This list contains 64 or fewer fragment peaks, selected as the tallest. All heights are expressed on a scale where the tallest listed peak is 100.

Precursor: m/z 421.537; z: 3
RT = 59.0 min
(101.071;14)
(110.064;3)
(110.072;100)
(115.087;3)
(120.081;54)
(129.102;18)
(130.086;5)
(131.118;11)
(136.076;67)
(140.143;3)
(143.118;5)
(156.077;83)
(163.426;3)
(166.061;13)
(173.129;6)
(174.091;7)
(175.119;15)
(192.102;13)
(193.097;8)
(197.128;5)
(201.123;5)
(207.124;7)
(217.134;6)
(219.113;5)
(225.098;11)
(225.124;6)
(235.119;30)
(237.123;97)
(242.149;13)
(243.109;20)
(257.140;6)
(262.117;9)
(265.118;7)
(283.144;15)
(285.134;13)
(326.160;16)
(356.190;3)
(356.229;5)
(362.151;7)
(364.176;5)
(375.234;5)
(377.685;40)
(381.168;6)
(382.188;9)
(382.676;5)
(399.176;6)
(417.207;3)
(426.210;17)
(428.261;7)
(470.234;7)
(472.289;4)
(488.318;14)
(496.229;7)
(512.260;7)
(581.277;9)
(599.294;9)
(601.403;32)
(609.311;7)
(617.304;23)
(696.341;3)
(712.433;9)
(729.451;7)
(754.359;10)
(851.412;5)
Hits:
- TYFPHFNLSH (high, 99%)
Mods: none | Elemental formula: C61H79N15O15 | Matched intensity: 70% | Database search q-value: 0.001 | Observed mass: 1261.589 Da | Stretches of unproven order: none
Labelled peaks: immonium H (110.07) | immonium F (120.08) | immonium Y (136.08) | y1 (156.08) | int(LS-CO) (173.13) | int(LS) (201.12) | int(PH-CO) (207.12) | y2-H2O (225.10) | int(PH) (235.12) | a2 (237.12) | y2 (243.11) | int(HF-CO) (257.14) | int(FN) (262.12) | b2 (265.12) | int(HF) (285.13) | y3 (356.19) | y6²⁺ (377.69) | int(FPH) (382.19) | int(HFN) (399.18) | y7-H2O²⁺ (417.21) | y7²⁺ (426.21) | y4 (470.23) | int(PHFN) (496.23) | int(HFNL) (512.26) | y9²⁺ (581.28) | y5-H2O (599.29) | int(PHFNL) (609.31) | y5 (617.30) | int(PHFNLS) (696.34) | y6 (754.36) | y7 (851.41)

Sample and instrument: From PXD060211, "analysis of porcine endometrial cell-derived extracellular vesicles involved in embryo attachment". Derived from Sus scrofa domesticus. EVs isolated from serum-free conditioned medium of primary endometrial cells; proteins separated by 12.5% SDS-PAGE, in-gel trypsin digestion; nano-RP C18 LC (100 min gradient) on Q Exactive Plus, DDA; emPAI quantification. The sample: strain: primary endometrial cells; material: extracellular vesicles from cell culture medium; medium: DMEM without fetal bovine serum. Enzymatic digestion was performed using trypsin.